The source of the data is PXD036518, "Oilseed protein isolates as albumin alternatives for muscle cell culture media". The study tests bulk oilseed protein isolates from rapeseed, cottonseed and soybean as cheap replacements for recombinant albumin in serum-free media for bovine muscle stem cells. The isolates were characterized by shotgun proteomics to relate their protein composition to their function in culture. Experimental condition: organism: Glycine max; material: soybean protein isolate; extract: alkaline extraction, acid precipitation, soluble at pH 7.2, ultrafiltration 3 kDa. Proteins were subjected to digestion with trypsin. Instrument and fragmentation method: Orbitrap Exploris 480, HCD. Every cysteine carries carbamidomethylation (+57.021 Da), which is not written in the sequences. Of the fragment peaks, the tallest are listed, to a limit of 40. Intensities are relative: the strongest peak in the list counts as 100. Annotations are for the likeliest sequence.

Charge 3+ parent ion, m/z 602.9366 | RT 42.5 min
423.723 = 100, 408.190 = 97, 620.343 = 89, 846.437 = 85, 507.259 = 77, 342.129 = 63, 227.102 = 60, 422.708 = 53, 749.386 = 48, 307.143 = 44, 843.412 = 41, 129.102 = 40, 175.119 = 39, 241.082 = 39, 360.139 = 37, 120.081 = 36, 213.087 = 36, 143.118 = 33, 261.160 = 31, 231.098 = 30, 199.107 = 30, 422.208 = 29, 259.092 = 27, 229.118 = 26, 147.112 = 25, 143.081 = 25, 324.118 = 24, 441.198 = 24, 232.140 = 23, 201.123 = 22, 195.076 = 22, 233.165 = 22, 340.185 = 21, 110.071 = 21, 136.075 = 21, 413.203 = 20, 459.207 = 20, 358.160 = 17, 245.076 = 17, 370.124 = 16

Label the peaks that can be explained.
147.112 (y1 +K); 307.143 (y2 +C); 408.190 (y3 +T); 507.259 (y4 +V); 620.343 (y5 +L); 749.386 (y6 +E); 846.437 (y7 +P); 423.723 (y7 2+); 231.098 (b2 +ET); 360.139 (b3 +E); 459.207 (b4 +V); 129.102 (y1-H2O); 213.087 (b2-H2O); 342.129 (b3-H2O); 441.198 (b4-H2O); 199.107 (int(PE-CO)); 201.123 (int(VT)); 227.102 (int(PE)); 229.118 (int(EV)); 241.082 (int(EE-H2O)); 245.076 (int(ED)); 259.092 (int(EE)); 340.185 (int(PEL)); 358.160 (int(EVE))

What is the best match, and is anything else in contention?
ETEVEEEDPELVTCK (99%)

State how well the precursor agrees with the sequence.
Error in ppm: +0.2 (calculated m/z 602.9365).

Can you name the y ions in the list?
y1, y2, y3, y4, y5, y6 and y7.

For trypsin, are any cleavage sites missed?
None.